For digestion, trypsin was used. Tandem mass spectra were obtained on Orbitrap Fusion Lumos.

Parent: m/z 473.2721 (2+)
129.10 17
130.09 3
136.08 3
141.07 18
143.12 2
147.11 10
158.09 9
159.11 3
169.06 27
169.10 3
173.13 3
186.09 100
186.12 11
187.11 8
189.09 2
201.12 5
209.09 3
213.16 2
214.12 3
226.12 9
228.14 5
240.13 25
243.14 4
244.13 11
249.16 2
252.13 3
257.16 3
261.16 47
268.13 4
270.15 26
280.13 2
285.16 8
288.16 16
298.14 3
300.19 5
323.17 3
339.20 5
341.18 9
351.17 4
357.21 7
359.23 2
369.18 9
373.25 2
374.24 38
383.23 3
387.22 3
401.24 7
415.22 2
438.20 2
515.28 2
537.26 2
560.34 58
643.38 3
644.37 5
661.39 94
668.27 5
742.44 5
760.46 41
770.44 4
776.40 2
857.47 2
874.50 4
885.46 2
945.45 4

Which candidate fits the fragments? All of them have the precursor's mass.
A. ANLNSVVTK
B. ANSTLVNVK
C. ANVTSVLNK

The answer is C, ANVTSVLNK. The b and y ion matches total 4 for A, 4 for B and 9 for C.

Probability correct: 99%
Ion assignments:
| m/z | ion |
|---|---|
| 129.10 | y(1)-18 |
| 130.09 | y(1)-17 |
| 147.11 | y(1) |
| 158.09 | a(2) |
| 159.11 | internal-SV-28 |
| 169.06 | b(2)-17 |
| 169.10 | internal-SV-18 |
| 173.13 | internal-VT-28 |
| 186.09 | b(2) |
| 186.12 | internal-NV-28 |
| 187.11 | internal-SV |
| 189.09 | internal-TS |
| 201.12 | internal-VT |
| 213.16 | internal-VL |
| 214.12 | internal-NV |
| 228.14 | internal-LN |
| 243.14 | y(2)-18 |
| 244.13 | y(2)-17 |
| 257.16 | a(3) |
| 261.16 | y(2) |
| 268.13 | b(3)-17 |
| 270.15 | internal-VTS-18 |
| 285.16 | b(3) |
| 288.16 | internal-VTS |
| 300.19 | internal-SVL |
| 357.21 | y(3)-17 |
| 369.18 | b(4)-17 |
| 374.24 | y(3) |
| 387.22 | internal-VTSV |
| 401.24 | internal-TSVL |
| 560.34 | y(5) |
| 643.38 | y(6)-18 |
| 644.37 | y(6)-17 |
| 661.39 | y(6) |
| 742.44 | y(7)-18 |
| 760.46 | y(7) |
| 857.47 | y(8)-17 |
| 874.50 | y(8) |